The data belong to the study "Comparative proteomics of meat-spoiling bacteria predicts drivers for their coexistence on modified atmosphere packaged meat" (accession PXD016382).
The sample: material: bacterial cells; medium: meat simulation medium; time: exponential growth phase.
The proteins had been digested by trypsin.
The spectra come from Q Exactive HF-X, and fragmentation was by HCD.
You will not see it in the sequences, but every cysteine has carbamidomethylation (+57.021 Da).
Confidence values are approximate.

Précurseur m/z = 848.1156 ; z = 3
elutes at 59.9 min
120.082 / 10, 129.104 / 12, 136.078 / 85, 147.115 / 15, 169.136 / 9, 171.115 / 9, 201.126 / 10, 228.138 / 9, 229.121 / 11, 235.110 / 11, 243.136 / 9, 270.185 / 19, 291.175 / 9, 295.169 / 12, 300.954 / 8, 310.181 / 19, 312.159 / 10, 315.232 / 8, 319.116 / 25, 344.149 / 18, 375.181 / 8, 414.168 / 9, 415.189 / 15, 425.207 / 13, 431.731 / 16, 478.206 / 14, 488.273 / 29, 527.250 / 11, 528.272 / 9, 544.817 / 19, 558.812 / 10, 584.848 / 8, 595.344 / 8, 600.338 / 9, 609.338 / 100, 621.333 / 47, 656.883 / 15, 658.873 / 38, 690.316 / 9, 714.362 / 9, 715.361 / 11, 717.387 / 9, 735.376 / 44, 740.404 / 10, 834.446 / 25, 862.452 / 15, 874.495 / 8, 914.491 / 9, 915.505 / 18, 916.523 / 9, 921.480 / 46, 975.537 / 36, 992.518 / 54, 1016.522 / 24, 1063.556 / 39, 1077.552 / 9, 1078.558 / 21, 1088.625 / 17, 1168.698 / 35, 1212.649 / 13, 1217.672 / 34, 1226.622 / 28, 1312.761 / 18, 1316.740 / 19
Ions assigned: 129.104: y1-H2O | 136.078: Imm-Y | 147.115: y1 | 171.115: a2 | 201.126: DI-CO internal | 228.138: AVG internal | 229.121: DI internal | 235.110: YA internal | 243.136: IE internal | 310.181: y2 | 312.159: PVD internal | 425.207: y3 | 431.731: b9++ | 488.273: b10++ | 544.817: b11++ | 600.338: b12-H2O++ | 609.338: b12++ | 621.333: y5 | 658.873: b13++ | 735.376: y6 | 740.404: b14++ | 834.446: y7 | 862.452: b9 | 921.480: y8 | 975.537: b10 | 992.518: y9 | 1063.556: y10 | 1088.625: b11 | 1212.649: y23-NH3++ | 1217.672: b12 | 1226.622: y11 | 1316.740: b13
Likeliest peptide: TPAVGAHDILIEVYAASVNPVDYK 90%
PTMs: none
Molecular formula: C116H180N28O36
Monoisotopic mass: 2541.3115 Da
Error: +5.3 ppm
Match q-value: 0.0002